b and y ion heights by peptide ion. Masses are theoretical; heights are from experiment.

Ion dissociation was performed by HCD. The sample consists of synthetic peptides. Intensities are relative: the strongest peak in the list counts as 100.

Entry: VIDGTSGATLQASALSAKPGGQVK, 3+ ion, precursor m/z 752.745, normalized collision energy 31
147.113[7] [y1]; 213.160[59] [b2]
246.181[6] [y2]; 328.187[20] [b3]
357.219[3] [y7²⁺]; 374.240[1] [y3]
385.208[7] [b4]; 431.261[3] [y4]
436.253[3] [y9²⁺]; 486.256[4] [b5]
488.283[3] [y5]; 492.795[2] [y10²⁺]
528.314[2] [y11²⁺]; 571.830[5] [y12²⁺]
585.336[100] [y6]; 607.349[7] [y13²⁺]
630.309[2] [b7]; 671.378[16] [y14²⁺]
713.430[20] [y7]; 727.920[16] [y15²⁺]
778.444[26] [y16²⁺]; 784.468[16] [y8]
802.394[3] [b9]; 813.962[12] [y17²⁺]
842.473[31] [y18²⁺]; 871.500[40] [y9]
885.989[40] [y19²⁺]; 936.513[10] [y20²⁺]
965.024[18] [y21²⁺]; 984.584[24] [y10]
1022.537[54] [y22²⁺]; 1055.621[14] [y11]
1079.079[3] [y23²⁺]; 1142.653[28] [y12]
1213.690[28] [y13]; 1341.749[23] [y14]
1454.833[6] [y15]; 1555.880[4] [y16]

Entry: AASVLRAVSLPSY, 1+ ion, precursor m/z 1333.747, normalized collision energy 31
143.081[3] [b2]; 230.114[13] [b3]
269.113[4] [y2]; 329.182[37] [b4]
366.166[51] [y3]; 442.266[28] [b5]
479.250[10] [y4]; 598.367[100] [b6]
669.404[30] [b7]; 768.473[32] [b8]
855.505[37] [b9]; 892.489[17] [y8]
968.589[88] [b10]; 1005.573[15] [y9]
1065.641[4] [b11]; 1104.641[9] [y10]
1152.674[41] [b12]; 1191.673[9] [y11]
1262.710[5] [y12]

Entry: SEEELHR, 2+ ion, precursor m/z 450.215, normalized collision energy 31
175.119[24] [y1]; 217.082[46] [b2]
312.178[25] [y2]; 342.177[7] [y5²⁺]
346.124[8] [b3]; 406.698[8] [y6²⁺]
425.262[29] [y3]; 475.167[5] [b4]
554.305[38] [y4]; 683.347[100] [y5]
725.310[1] [b6]; 812.390[6] [y6]

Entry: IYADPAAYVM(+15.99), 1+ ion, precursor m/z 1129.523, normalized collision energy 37
166.053[100] [y1]; 265.122[81] [y2]
277.155[74] [b2]; 348.192[27] [b3]
428.185[16] [y3]; 463.219[30] [b4]
499.222[5] [y4]; 560.271[6] [b5]
631.309[12] [b6]; 667.312[7] [y6]
702.346[11] [b7]; 865.409[2] [b8]

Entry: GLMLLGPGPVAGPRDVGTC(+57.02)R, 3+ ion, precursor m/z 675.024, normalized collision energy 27
171.113[3] [b2]; 175.119[2] [y1]
302.153[15] [b3]; 415.237[14] [b4]
509.248[1] [y9²⁺]; 528.321[6] [b5]
585.343[4] [b6]; 592.287[3] [y5]
671.338[3] [y13²⁺]; 719.865[52] [y14²⁺]
748.375[100] [y15²⁺]; 804.917[40] [y16²⁺]
861.459[9] [y17²⁺]; 926.980[2] [y18²⁺]

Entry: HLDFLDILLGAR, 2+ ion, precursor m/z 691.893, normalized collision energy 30
175.119[7] [y1]; 246.156[1] [y2]
251.150[91] [b2]; 303.178[7] [y3]
366.177[18] [b3]; 416.262[6] [y4]
427.724[1] [b7²⁺]; 484.266[1] [b8²⁺]
513.246[10] [b4]; 529.346[9] [y5]
569.319[1] [b10²⁺]; 623.364[1] [y11²⁺]
626.330[6] [b5]; 642.430[29] [y6]
741.357[9] [b6]; 757.457[21] [y7]
854.441[4] [b7]; 870.541[16] [y8]
967.525[3] [b8]; 1017.609[29] [y9]
1080.609[2] [b9]; 1132.636[100] [y10]
1137.630[1] [b10]; 1208.667[1] [b11]
1245.720[35] [y11]

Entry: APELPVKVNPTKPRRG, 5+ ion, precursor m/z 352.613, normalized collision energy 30
169.097[17] [b2]; 232.140[4] [y2]
243.151[7] [y4²⁺]; 271.168[17] [y7³⁺]
298.140[12] [b3]; 307.198[24] [y5²⁺]
342.205[5] [y9³⁺]; 357.722[34] [y6²⁺]
384.904[15] [y10³⁺]; 406.248[82] [y7²⁺]
417.926[10] [y11³⁺]; 450.277[53] [y12³⁺]
463.270[69] [y8²⁺]; 485.294[10] [y4]
487.972[3] [y13³⁺]; 512.804[100] [y9²⁺]
576.852[98] [y10²⁺]; 626.386[44] [y11²⁺]
674.912[32] [y12²⁺]; 811.490[7] [y7]

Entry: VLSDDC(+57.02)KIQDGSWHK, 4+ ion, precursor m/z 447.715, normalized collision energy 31
147.113[79] [y1]; 213.160[42] [b2]
279.145[10] [y4²⁺]; 284.172[51] [y2]
307.656[22] [y5²⁺]; 365.169[11] [y6²⁺]
429.199[10] [y7²⁺]; 470.251[14] [y3]
485.741[7] [y8²⁺]; 496.889[7] [y12³⁺]
530.261[6] [b9²⁺]; 549.788[36] [y9²⁺]
557.283[27] [y4]; 614.305[69] [y5]
616.285[5] [b11²⁺]; 629.803[57] [y10²⁺]
687.317[83] [y11²⁺]; 729.331[74] [y6]
744.830[71] [y12²⁺]; 788.346[100] [y13²⁺]
857.390[44] [y7]; 970.474[45] [y8]
1098.569[13] [y9]